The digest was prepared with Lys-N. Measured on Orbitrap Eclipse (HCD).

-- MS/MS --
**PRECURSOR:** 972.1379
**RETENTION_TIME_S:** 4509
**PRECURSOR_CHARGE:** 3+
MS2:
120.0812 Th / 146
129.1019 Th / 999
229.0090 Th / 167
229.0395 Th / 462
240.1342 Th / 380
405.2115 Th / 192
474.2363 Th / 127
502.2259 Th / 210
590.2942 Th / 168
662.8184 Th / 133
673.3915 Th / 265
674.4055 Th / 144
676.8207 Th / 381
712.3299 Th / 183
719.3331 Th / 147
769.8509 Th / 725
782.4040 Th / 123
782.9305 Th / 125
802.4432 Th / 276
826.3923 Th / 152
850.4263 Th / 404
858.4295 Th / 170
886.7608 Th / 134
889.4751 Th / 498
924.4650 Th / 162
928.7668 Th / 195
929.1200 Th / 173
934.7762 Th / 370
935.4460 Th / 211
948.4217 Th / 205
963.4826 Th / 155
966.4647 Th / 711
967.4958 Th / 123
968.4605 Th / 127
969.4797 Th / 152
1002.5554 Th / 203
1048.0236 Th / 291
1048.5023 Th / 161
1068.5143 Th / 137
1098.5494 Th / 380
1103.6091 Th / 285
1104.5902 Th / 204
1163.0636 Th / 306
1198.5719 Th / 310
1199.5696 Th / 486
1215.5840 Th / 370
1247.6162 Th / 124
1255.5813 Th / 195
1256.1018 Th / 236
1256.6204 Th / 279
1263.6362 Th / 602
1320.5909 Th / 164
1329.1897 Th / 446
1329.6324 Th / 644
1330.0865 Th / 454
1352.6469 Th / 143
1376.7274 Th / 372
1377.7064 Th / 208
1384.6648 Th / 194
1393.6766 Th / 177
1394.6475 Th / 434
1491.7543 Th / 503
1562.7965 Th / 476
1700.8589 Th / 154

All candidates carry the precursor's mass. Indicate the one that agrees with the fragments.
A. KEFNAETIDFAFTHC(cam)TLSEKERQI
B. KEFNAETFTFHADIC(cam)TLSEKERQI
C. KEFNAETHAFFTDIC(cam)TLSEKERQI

Option: B; peptide: KEFNAETFTFHADIC(cam)TLSEKERQI.

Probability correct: 99%
Assigned peaks: 673.3915 -> y5; 802.4432 -> y6; 889.4751 -> y7; 1002.5554 -> y8; 1103.6091 -> y9; 1263.6362 -> y10; 1376.7274 -> y11; 1491.7543 -> y12; 1562.7965 -> y13; 850.4263 -> y14++; 1048.0236 -> y17++; 1098.5494 -> y18++; 1163.0636 -> y19++; 1198.5719 -> y20++; 1255.5813 -> y21++; 1393.6766 -> y23++; 405.2115 -> b3; 590.2942 -> b5; 719.3331 -> b6; 1068.5143 -> b9; 1215.5840 -> b10; 1352.6469 -> b11; 676.8207 -> b11++; 712.3299 -> b12++; 769.8509 -> b13++; 826.3923 -> b14++; 1384.6648 -> y23-H2O++; 240.1342 -> b2-H2O; 502.2259 -> b4-NH3; 948.4217 -> b16-NH3++; 966.4647 -> precursor-NH3+++; 120.0812 -> Imm-F